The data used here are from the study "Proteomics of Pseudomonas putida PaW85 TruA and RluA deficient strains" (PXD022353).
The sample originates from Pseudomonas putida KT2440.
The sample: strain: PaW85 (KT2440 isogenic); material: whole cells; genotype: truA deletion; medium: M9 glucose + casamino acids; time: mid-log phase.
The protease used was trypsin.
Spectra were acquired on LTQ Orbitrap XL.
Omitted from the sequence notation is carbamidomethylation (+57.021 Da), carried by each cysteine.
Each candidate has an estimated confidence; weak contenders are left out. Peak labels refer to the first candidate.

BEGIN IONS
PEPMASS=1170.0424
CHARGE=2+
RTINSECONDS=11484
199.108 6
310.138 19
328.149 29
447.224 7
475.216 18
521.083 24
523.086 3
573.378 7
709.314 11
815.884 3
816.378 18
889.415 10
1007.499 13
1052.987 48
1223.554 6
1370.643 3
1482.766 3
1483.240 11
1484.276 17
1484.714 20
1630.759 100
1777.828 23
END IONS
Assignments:
mz,ion
573.38,y5
1007.50,y9
1370.64,y12
1630.76,y14
815.88,y14^2
1777.83,y15
889.42,y15^2
1052.99,y18^2
709.31,b6
199.11,int PT
310.14,int PTE-H2O
328.15,int PTE
475.22,int PTEF
Sequence: AYPTEFPYFTDMGMDKNIAK - 90%
Theoretical neutral mass: 2338.0650 Da
Precursor mass error: +2.2 ppm
Explained intensity: 73%
Precursor neutral mass: 2338.070 Da
Residues whose order the peaks leave open: A1-Y2, P3-E5, P7-Y8, F9-D11, M12-D15, K16-K20